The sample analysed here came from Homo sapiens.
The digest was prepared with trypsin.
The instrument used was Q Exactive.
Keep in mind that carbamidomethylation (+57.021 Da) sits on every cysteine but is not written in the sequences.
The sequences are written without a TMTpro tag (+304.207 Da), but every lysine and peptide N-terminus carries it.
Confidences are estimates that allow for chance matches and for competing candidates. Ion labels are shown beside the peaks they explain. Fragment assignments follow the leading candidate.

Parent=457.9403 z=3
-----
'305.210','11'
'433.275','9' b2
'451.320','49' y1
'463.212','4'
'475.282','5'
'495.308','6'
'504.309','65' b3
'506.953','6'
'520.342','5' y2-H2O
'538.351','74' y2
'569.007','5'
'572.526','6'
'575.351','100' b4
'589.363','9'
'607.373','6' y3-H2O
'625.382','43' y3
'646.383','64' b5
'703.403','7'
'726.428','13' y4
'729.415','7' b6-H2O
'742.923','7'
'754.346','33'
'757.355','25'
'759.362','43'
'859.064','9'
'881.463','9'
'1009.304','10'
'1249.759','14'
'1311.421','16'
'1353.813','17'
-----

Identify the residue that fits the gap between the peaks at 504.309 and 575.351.
The observed gap, 71.042, agrees with the residue mass of alanine (A), 71.037.

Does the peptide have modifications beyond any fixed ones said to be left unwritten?
No, none to report.

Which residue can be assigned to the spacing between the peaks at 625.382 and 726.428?
The residue mass of threonine (T) is 101.048, which matches the gap of 101.046.

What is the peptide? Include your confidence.
GAAAATSSK
Probability correct: 0.99

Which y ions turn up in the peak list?
y1, y2, y3 and y4.

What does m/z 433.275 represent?
m/z 433.275: b2, the first 2 residues (GA), charge 1+.

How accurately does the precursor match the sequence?
With a calculated m/z of 457.9411, the error comes to -1.7 ppm.

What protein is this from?
Leydig cell tumor 10 kDa protein homolog (C19orf53, Q9UNZ5), residues 88 to 96.